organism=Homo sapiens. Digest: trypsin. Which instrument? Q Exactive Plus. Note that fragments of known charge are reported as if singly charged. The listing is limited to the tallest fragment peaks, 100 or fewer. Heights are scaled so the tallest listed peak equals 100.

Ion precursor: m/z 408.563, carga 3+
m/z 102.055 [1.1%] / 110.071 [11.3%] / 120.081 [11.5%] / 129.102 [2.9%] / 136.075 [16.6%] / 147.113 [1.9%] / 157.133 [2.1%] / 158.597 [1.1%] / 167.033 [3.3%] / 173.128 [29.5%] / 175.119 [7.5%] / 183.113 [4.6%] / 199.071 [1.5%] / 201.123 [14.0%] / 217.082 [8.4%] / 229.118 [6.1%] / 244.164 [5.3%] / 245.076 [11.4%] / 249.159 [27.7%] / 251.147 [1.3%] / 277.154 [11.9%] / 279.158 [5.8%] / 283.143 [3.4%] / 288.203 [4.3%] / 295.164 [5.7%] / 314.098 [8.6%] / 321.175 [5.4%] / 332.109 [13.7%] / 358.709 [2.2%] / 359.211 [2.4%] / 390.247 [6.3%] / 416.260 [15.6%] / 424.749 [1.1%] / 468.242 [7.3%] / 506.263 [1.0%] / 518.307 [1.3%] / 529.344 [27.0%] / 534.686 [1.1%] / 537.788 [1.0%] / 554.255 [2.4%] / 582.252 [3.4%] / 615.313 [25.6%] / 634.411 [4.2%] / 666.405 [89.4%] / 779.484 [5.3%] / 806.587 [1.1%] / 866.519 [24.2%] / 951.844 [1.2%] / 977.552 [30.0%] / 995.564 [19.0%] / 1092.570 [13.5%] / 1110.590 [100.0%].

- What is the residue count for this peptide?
  Its length is 10 residues.

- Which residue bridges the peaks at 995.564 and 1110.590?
  Here the gap is 115.026, a match for aspartate (D) with its residue mass of 115.027.

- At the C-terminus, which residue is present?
  The residue is arginine (R).

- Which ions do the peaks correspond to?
  102.055 imm E, 110.071 imm H, 175.119 y1, 199.071 int. ES-H2O, 201.123 a2, 217.082 int. ES, 229.118 b2, 245.076 int. DE, 251.147 int. IH, 288.203 y2, 314.098 int. DES-H2O, 332.109 int. DES, 390.247 y6(2+), 416.260 y3, 529.344 y4, 666.405 y5, 779.484 y6, 866.519 y7, 977.552 y8-H2O, 995.564 y8, 1092.570 y9-H2O, 1110.590 y9

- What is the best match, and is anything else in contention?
  IDESIHLQLR - 0.99